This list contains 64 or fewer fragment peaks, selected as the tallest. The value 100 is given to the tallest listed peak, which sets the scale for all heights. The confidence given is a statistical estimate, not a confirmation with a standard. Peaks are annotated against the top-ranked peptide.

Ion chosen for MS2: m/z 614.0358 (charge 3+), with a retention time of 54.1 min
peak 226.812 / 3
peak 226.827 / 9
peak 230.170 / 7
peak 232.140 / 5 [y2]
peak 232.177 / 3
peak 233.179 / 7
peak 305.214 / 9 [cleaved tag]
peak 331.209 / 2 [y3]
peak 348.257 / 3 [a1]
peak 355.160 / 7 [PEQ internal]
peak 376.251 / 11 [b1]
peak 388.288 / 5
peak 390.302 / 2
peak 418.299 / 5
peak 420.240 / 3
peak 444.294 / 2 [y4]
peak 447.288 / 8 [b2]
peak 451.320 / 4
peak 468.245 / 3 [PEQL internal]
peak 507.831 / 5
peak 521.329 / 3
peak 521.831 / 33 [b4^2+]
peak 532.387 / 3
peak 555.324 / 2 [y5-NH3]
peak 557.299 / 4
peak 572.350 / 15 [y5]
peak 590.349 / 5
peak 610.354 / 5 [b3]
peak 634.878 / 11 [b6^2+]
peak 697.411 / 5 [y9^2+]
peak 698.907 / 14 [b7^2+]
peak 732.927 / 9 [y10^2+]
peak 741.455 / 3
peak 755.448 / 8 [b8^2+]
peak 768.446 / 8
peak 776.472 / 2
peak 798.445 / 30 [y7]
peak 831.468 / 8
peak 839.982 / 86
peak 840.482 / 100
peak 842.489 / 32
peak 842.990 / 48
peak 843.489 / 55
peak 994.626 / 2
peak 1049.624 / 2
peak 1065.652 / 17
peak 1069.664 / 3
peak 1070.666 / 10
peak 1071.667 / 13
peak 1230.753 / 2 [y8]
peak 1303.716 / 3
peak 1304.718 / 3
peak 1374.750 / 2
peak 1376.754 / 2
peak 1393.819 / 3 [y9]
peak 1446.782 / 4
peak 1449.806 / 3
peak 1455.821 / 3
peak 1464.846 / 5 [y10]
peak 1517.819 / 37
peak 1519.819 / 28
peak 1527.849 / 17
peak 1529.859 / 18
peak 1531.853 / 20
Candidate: (+304.21)-AAYK(+304.21)PEQLVGR, 99%
Molecular formula: C71[13C]14H140N18[15N]4O22; Mass error: -0.4 ppm; Intensity explained: 24%; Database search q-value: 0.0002; Order taken from the database: P5-E6, G10-R11

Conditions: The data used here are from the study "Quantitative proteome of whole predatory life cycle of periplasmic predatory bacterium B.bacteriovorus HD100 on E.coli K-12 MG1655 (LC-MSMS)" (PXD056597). The sample derives from Bdellovibrio bacteriovorus HD100. Experimental condition: strain: HD100 and K-12 MG1655; material: cell pellet; genotype: wild type; medium: Ca/HEPES buffer. The proteins were cleaved with trypsin. Instrument for these spectra: Orbitrap Fusion Lumos.